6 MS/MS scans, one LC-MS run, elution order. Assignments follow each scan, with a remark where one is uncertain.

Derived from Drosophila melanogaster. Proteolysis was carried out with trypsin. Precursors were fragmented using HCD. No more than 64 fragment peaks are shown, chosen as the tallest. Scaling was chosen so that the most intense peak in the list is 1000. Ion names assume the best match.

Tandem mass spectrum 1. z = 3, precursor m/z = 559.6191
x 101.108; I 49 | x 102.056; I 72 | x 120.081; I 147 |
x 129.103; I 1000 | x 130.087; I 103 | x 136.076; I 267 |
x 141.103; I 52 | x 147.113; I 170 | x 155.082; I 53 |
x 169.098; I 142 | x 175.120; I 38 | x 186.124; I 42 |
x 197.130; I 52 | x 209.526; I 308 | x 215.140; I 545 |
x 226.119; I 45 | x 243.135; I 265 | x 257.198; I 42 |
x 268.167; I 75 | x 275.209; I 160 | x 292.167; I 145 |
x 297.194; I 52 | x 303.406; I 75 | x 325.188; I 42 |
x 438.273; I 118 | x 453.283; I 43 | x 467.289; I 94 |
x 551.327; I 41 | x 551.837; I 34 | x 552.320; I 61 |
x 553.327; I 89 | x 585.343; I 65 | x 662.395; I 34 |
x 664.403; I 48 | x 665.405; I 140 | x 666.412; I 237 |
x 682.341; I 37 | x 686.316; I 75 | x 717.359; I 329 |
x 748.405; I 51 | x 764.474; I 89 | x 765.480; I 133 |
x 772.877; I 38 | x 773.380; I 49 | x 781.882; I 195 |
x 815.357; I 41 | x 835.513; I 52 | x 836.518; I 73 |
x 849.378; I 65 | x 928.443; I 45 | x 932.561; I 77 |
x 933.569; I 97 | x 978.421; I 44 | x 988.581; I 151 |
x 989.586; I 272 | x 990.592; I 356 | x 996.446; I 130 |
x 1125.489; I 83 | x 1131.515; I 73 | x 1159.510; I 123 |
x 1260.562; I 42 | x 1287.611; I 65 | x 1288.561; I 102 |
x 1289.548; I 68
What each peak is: y1 +K 147.113, y2 +K 275.209, y3 +Y 438.273, y4 +F 585.343, y5 +Y 748.405, y11 2+ 717.359, y12 2+ +E 781.882, b2 +LE 243.135, b8 928.443, y1-H2O 129.103, y1-NH3 130.087, y2-H2O 257.198, y12-H2O 2+ 772.877, a2 215.140, immonium K 101.108, immonium E 102.056, immonium F 120.081, immonium Y 136.076, y12-H2O 2+ isotope 773.380
Proposed sequence: LEAAREEEYFYKK as its M+1 isotope - very strong, 99%
Residues the ladder does not order: A3-E8

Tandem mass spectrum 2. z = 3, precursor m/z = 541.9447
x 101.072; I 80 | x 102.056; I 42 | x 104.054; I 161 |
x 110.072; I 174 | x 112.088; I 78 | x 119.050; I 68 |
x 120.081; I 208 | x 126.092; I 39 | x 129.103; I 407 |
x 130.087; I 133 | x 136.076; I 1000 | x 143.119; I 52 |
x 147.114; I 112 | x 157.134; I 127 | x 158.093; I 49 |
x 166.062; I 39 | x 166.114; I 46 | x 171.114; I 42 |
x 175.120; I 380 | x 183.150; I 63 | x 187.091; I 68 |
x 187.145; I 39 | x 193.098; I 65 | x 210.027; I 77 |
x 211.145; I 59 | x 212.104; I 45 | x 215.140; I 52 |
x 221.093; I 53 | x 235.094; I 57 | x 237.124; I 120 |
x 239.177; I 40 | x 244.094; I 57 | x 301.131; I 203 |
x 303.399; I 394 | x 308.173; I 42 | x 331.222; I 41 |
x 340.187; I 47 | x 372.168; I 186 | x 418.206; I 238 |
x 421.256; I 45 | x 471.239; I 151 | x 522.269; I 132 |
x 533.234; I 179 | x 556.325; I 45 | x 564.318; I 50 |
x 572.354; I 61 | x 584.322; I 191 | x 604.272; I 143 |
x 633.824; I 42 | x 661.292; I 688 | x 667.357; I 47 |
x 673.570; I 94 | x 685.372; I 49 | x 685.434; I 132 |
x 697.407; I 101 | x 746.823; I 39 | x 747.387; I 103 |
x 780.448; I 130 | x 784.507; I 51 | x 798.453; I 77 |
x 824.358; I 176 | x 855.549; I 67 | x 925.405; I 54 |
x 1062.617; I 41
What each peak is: y1 +R 175.120, y3 +QD 418.206, y4 +D 533.234, y5 +A 604.272, y6 +G 661.292, y7 +Y 824.358, y8 +T 925.405, b2 +YH 301.131, b3 +A 372.168, b4 +V 471.239, b5 +L 584.322, b6 +L 697.407, b7 +T 798.453, y1-NH3 158.093, b7-H2O 780.448, a5 556.325, internal-AV-CO 143.119, internal-AV 171.114, internal-LT-CO 187.145, internal-YG-CO 193.098, internal-LT 215.140, internal-YG 221.093, internal-DQ 244.094, internal-HAV 308.173, internal-HAVL 421.256, immonium Q 101.072, immonium H 110.072, immonium R-NH3 112.088, immonium Y 136.076
Proposed sequence: YHAVLLTYGADQDR as its M+2 isotope - very strong, 99%
Species: Drosophila melanogaster; Residues the ladder does not order: Y1-H2, Q12-D13

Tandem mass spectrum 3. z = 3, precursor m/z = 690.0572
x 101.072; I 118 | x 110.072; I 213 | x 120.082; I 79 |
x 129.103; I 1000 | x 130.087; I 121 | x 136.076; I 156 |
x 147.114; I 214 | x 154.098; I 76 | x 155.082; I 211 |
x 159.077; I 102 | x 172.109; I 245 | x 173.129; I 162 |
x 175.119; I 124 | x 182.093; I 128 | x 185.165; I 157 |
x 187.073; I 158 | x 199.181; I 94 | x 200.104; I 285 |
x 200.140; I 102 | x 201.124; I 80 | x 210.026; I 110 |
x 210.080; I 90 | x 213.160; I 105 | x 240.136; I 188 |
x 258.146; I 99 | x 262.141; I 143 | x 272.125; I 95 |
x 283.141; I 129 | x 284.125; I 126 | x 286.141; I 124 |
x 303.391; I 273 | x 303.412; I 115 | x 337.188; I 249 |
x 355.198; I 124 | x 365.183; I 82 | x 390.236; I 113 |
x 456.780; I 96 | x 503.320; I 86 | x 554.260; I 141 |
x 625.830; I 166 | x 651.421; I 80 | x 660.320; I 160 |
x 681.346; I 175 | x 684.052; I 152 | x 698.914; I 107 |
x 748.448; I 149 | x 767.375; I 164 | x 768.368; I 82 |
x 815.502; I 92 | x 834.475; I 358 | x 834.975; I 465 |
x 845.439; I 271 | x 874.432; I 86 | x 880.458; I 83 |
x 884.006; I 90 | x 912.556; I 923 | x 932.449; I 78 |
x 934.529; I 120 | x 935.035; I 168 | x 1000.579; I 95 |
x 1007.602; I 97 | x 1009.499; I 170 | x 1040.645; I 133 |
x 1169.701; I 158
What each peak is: y1 +K 147.114, y2 +D 262.141, y3 +K 390.236, y4 +L 503.320, y8 815.502, y9 +P 912.556, y9 2+ 456.780, y10 +K 1040.645, y11 +E 1169.701, y13 2+ +NI 698.914, y14 2+ +V 748.448, y16 2+ +GD 834.475, y17 2+ +V 884.006, y18 2+ +T 934.529, b2 +QA 200.104, y1-H2O 129.103, y1-NH3 130.087, b2-H2O 182.093, b3-H2O 283.141, b3-NH3 284.125, b6-H2O 554.260, b8-H2O 767.375, b9-H2O 880.458, b10-H2O 1009.499, a1 101.072, a2 172.109, precursor-NH3 3+ 684.052, internal-PG 155.082, internal-TV-CO 173.129, internal-TV 201.124, internal-EK-H2O 240.136, internal-EK 258.146, internal-VGD 272.125, internal-EKP-H2O 337.188, internal-EKP 355.198, y16 2+ isotope 834.975, y18 2+ isotope 935.035
Proposed sequence: QATVGDVNIEKPGALALKDK as its M+1 isotope - very strong, 99%
Residues the ladder does not order: Q1-A2, G5-D6, N8-I9, G13-A16

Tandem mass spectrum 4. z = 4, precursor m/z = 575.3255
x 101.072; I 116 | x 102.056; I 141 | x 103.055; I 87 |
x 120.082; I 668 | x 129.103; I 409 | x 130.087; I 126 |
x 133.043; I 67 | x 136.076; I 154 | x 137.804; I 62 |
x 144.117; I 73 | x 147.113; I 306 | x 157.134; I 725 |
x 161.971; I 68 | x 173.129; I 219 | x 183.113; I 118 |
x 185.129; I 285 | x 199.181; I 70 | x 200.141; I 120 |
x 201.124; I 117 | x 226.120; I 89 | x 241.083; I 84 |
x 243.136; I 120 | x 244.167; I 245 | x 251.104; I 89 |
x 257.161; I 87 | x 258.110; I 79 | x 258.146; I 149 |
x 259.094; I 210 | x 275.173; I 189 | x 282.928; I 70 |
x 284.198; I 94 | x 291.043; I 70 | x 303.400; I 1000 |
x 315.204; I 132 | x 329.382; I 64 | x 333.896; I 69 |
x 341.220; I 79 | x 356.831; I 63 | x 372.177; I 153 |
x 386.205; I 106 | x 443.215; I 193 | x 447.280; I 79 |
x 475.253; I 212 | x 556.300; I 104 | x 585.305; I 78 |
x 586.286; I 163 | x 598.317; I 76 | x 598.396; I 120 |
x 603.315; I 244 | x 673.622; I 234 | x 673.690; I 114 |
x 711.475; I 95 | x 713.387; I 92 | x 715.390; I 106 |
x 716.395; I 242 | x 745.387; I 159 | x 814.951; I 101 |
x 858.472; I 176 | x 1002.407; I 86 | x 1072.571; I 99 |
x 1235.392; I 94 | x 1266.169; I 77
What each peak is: y1 +K 147.113, y2 +Q 275.173, y4 +AE 475.253, y5 +Q 603.315, y6 +L 716.395, y9 +EQV 1072.571, y14 2+ 814.951, b2 +AI 185.129, b4 +EE 443.215, b5 +L 556.300, y1-H2O 129.103, y1-NH3 130.087, y2-H2O 257.161, y2-NH3 258.146, y3-H2O 386.205, y5-H2O 585.305, y5-NH3 586.286, a2 157.134, internal-QVL 341.220, internal-IEE 372.177, immonium Q 101.072, immonium E 102.056
Proposed sequence: AIEELISLLDKEQVLQAEQK as its M+1 isotope - very strong, 99%
Species: Drosophila melanogaster; Residues the ladder does not order: A1-I2, S7-K11, E12-V14, A17-E18

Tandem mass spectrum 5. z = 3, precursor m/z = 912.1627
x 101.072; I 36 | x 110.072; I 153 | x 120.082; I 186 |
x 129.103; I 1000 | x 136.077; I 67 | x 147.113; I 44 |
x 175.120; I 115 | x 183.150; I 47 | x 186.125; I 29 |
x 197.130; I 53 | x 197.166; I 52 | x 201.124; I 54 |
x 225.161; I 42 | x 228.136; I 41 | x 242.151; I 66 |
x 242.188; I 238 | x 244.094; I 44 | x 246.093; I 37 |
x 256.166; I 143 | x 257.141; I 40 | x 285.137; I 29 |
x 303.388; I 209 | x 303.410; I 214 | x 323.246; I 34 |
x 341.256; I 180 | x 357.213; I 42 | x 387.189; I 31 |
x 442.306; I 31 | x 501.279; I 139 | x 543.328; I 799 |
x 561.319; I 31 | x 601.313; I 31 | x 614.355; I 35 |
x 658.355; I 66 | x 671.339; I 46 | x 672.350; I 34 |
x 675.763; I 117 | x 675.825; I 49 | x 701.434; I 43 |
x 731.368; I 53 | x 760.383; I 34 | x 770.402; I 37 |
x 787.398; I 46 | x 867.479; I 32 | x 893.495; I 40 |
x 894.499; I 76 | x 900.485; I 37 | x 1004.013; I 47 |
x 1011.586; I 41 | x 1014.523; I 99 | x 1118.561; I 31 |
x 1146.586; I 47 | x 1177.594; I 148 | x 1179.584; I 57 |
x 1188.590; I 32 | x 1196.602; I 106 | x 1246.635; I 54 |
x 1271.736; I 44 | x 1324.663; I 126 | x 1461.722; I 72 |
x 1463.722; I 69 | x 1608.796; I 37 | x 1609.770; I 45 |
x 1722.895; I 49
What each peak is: y1 +R 175.120, y5 543.328, y6 +D 658.355, y7 +E 787.398, y8 +L 900.485, y9 +N 1014.523, y10 +Y 1177.594, y11 +F 1324.663, y12 +H 1461.722, y12 2+ 731.368, y13 +F 1608.796, y21 2+ 1196.602, b2 +LK 242.188, b3 +V 341.256, b4 +T 442.306, b6 +GD 614.355, b10 1011.586, b12 +LF 1271.736, b2-NH3 225.161, b3-H2O 323.246, b9-H2O 894.499, internal-VT 201.124, internal-QV 228.136, internal-FH-CO 257.141, internal-FH 285.137, internal-TGDL 387.189, immonium Q 101.072, immonium H 110.072, immonium F 120.082, immonium Y 136.077
Proposed sequence: LKVTGDLGQVLFHFYNLEDPASIR as its M+2 isotope - very strong, 99%
Residues the ladder does not order: L1-K2, G5-D6, L7-V10, P20-I23

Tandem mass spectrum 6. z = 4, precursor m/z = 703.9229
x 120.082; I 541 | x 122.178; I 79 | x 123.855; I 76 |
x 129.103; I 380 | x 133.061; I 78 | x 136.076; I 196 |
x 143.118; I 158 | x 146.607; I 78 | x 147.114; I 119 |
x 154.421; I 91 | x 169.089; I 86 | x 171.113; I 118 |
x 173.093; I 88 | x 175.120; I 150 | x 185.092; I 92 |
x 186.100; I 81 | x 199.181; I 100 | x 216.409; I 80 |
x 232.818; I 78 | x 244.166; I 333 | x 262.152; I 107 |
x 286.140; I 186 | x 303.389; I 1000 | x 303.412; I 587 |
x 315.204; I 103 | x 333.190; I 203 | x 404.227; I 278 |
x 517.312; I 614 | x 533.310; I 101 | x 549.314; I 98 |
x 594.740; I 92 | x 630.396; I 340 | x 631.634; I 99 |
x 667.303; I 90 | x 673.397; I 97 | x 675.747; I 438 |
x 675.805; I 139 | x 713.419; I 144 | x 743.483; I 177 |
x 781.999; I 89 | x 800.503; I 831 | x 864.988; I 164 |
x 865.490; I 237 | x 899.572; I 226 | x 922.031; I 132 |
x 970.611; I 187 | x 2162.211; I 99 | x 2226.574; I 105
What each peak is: y1 +R 175.120, y2 +S 262.152, y3 +A 333.190, y4 +A 404.227, y5 +I 517.312, y6 +L 630.396, y7 +L 743.483, y8 +G 800.503, y9 +V 899.572, y10 +A 970.611, b17 2+ 864.988, b14-H2O 2+ 713.419, internal-VAD 286.140, b17 2+ isotope 865.490
Proposed sequence: KIPLGHTPTVLNTAVADLAVGLLIAASR as its M+1 isotope - moderate, 80%; else KIPLGHTPTVLN(deam)TAVADLAVGLLIAASR - very weak, 5%